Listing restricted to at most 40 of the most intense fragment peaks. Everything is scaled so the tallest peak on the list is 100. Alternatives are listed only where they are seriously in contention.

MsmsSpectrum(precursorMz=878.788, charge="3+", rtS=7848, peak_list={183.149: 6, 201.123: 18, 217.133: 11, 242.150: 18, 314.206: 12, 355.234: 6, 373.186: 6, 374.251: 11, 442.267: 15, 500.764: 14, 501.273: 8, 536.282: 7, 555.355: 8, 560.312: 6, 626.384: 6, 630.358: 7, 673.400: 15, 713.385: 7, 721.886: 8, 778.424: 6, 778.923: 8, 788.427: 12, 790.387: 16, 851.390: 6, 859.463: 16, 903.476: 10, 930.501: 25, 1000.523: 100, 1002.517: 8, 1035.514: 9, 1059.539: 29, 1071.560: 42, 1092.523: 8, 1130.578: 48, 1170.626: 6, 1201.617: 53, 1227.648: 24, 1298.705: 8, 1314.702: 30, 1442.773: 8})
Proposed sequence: LFNEFAELAGPFAGVAPLC(+57.02)LENVR (99%)
Molecular formula: C121H184N30O34S; Theoretical neutral mass: 2633.3312 Da; Intensity explained: 50%; Bonds covered: 12 of 23; Protein match: AMB antimetabolite synthetase AmbE (ambE, Q9I1H3); Residues: 284-307; Organism: Pseudomonas aeruginosa; Observed mass: 2633.342 Da; Order not shown by the fragments: L1-N3, E4-E7, L8-A9, P11-F12, L20-R24
Explained peaks: 242.150: int LAG, 373.186: int AGPF, 500.764: y8²⁺, 536.282: y9²⁺, 630.358: y5, 790.387: y6, 851.390: b7, 903.476: y7, 1000.523: y8, 1035.514: b9, 1071.560: y9, 1092.523: b10, 1130.578: y21²⁺, 1170.626: y10, 1227.648: y11, 1298.705: y12
Another precursor seems to contribute: SLLQLAAEAADLADKAR (2+), giving 201.123: b2, 314.206: b3, 374.251: y3, 442.267: b4, 560.312: y5, 626.384: b6, 673.400: y6, 788.427: y7, 859.463: y8, 930.501: y9, 1059.539: y10, 1201.617: y12, 1314.702: y13

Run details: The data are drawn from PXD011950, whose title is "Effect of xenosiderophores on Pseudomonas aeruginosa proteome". The sample comes from Pseudomonas aeruginosa PAO1. Experimental condition: strain: PAO1; material: cell lysate; medium: iron-starvation medium. The digestion used trypsin. The instrument was Q Exactive.